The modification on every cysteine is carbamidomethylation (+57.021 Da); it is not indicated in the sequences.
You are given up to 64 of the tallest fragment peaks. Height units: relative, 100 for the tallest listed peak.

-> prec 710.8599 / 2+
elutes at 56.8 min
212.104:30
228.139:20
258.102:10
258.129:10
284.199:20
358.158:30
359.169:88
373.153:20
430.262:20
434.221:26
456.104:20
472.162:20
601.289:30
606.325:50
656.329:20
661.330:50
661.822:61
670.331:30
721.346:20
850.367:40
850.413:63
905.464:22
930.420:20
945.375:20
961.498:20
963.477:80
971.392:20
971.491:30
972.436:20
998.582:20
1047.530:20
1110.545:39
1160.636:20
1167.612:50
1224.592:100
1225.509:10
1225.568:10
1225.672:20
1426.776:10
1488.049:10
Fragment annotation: 606.325 y(5), 721.346 y(6), 850.413 y(7), 963.477 y(8), 1110.545 y(9), 1224.592 y(11), 661.330 y(12)^2+, 212.104 int(PGG), 358.158 int(IED), 359.169 int(PGGF)
Ranking:
- VPGGFIEDSCVLK: 99%
Mods: only the fixed ones; Explained intensity: 45%; Backbone bonds with an ion: 7 of 12; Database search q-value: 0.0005

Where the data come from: The biological source of the sample is Oncorhynchus mykiss. Recorded for this sample: material: posterior intestinal mucosa; treatment: mock exposure (sterile tryptic soya broth); time: 3 days post exposure; extract: FASP tryptic digest. Proteins were subjected to digestion with trypsin. The mass spectrometer used for acquisition was TripleTOF 5600.